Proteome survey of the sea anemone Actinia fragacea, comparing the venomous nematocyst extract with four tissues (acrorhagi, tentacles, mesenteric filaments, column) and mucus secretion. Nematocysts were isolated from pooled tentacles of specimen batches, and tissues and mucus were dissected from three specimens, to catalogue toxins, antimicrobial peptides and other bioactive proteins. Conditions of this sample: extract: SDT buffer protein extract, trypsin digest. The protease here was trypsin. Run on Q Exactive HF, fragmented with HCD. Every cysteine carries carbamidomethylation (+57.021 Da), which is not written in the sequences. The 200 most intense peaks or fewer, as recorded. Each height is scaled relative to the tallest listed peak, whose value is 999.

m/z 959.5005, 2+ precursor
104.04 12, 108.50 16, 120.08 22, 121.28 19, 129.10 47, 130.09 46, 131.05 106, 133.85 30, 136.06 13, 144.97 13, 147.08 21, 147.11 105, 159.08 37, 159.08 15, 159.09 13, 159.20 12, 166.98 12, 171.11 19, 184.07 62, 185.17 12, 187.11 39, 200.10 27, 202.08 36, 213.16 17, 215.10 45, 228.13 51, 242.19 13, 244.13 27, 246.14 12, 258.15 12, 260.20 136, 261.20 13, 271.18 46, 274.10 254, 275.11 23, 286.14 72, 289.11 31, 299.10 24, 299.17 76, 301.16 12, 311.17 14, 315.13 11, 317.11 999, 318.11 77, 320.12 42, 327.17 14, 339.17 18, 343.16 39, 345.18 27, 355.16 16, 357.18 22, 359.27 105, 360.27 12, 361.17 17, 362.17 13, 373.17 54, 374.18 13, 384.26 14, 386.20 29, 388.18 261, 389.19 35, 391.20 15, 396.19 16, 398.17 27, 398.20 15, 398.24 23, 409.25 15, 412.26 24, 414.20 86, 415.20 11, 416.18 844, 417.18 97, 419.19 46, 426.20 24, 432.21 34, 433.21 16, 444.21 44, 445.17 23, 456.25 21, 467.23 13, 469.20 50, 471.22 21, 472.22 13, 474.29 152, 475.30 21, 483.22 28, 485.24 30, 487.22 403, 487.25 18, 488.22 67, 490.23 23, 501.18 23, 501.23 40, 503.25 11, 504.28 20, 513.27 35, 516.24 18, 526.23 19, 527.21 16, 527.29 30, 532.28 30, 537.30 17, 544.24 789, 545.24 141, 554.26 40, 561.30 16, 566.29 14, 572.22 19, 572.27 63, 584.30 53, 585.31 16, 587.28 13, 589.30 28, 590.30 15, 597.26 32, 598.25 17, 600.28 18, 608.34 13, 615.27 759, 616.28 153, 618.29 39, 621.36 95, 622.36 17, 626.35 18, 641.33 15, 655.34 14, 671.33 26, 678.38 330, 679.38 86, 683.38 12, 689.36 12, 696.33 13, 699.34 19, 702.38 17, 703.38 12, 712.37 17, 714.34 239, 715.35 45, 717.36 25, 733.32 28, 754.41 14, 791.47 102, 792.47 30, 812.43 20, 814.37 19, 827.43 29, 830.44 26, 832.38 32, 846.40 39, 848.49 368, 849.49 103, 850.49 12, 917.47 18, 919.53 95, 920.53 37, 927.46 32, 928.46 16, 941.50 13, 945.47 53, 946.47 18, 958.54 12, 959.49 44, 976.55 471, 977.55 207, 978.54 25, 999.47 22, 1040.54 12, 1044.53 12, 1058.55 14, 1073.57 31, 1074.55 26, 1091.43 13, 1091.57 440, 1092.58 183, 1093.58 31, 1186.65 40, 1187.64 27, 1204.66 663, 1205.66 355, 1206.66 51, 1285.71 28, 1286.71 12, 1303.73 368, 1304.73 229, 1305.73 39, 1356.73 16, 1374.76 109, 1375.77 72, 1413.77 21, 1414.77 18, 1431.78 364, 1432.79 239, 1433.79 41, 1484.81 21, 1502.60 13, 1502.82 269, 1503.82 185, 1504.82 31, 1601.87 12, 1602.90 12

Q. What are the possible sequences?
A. (+43.01)-SADVAGAVIDGAGLGFDVLK
Certainty: 0.90

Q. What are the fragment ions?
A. 317.11 b3; 416.18 b4; 544.24 b6; 615.27 b7; 1204.66 y12; 976.55 y10; 1091.57 y11; 487.22 b5; 848.49 y8; 1303.73 y13; 1431.78 y15; 1205.66 y12 isotope; 678.38 y6; 1502.82 y16; 388.18 a4; 1432.79 y15 isotope; 714.34 b8; 1304.73 y13 isotope; 977.55 y10 isotope; 1503.82 y16 isotope; 1092.58 y11 isotope; 616.28 b7 isotope; 474.29 y4; 545.24 b6 isotope; 260.20 y2; 1374.76 y14; 131.05 b1; 147.11 y1; 359.27 y3; 849.49 y8 isotope; 791.47 y7; 417.18 b4 isotope; 621.36 y5; 919.53 y9; 679.38 y6 isotope; 318.11 b3 isotope; 299.17 int(VAGA); 286.14 int(ADV); 1375.77 y14 isotope; 488.22 b5 isotope; 184.07 b2-H2O; 228.13 int(VAG); 1206.66 y12 2nd isotope; 469.20 b5-H2O; 129.10 y1-H2O; 130.09 y1-NH3; 419.19 int(GFDV); 215.10 int(DV); 715.35 b8 isotope; 320.12 int(GFD); 1433.79 y15 2nd isotope; 1186.65 y12-H2O; 1305.73 y13 2nd isotope; 187.11 int(DV-CO); 343.16 int(DVAG); 920.53 y9 isotope; 202.08 b2; 389.19 a4 isotope; 597.26 b7-H2O; 1093.58 y11 2nd isotope; 1073.57 y11-H2O; 1504.82 y16 2nd isotope; 289.11 a3; 792.47 y7 isotope; 827.43 b9; 1285.71 y13-H2O; 1187.64 y12-H2O isotope; 200.10 int(AGA); 398.17 b4-H2O; 1074.55 y11-NH3; 978.54 y10 2nd isotope; 299.10 b3-H2O; 120.08 imm. F; 357.18 int(ADVA); 999.47 b11; 1413.77 y15-H2O; 1484.81 y16-H2O; 475.30 y4 isotope; 526.23 b6-H2O; 171.11 int(VA); 1414.77 y15-H2O isotope; 516.24 a6; 213.16 int(VI); 622.36 y5 isotope; 433.21 int(LGFD); 696.33 b8-H2O; 587.28 a7; 362.17 int(FDV); 242.19 y2-H2O; 261.20 y2 isotope; 850.49 y8 2nd isotope; 1286.71 y13-H2O isotope; 185.17 int(VI-CO); 360.27 y3 isotope